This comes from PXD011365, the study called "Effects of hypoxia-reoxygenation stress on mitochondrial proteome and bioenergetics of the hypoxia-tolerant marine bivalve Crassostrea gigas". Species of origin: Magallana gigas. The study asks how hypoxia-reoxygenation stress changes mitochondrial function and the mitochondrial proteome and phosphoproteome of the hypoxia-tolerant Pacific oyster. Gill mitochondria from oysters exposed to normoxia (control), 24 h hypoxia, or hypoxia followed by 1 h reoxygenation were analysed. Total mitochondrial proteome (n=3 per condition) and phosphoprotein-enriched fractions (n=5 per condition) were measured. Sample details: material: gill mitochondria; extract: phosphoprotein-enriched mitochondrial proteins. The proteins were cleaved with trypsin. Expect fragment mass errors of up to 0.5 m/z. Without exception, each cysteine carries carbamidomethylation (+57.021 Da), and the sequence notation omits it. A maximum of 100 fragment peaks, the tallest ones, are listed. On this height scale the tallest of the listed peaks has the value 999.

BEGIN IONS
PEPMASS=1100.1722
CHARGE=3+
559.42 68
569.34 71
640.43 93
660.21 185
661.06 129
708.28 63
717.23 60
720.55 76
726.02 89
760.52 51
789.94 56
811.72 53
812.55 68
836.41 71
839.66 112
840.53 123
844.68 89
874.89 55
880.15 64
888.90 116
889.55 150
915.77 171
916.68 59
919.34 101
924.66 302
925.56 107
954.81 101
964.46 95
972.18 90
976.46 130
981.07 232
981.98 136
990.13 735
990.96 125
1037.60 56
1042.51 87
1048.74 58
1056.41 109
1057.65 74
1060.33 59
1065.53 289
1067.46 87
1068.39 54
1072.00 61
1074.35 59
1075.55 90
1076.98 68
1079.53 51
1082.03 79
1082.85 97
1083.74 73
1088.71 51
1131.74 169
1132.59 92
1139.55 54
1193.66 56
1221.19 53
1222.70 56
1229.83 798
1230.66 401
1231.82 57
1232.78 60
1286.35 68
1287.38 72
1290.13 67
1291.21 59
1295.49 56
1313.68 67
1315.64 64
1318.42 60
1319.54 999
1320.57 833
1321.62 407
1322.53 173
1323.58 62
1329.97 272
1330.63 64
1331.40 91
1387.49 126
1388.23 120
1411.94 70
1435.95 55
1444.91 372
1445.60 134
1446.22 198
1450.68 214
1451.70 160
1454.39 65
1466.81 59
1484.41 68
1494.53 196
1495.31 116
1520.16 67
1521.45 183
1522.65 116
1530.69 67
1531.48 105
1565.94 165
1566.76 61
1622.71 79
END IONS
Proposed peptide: APAAVDDSLPVREPEGATAMPEEEDEDLTSR via the M+1 peak (possible, 55%)
Precursor neutral mass: 3297.495 Da (M+1 peak)
Annotation: b7 (640.43), y11++ (660.21), y12++ (726.02), b9 (840.53), b18++ (888.90), b10-H2O or y25-H2O+++ (919.34), b19++ (924.66), y8 (964.46), b20-H2O++ (981.07), b20++ (990.13), y20++ (1131.74), y22++ (1229.83), y23++ (1286.35), y11 (1319.54), y11 M+1 (1320.57), y24++ (1329.97), y25++ (1387.49), y26++ (1444.91), y12 (1450.68), y12 M+1 (1451.70), y27++ (1494.53), y14 (1622.71)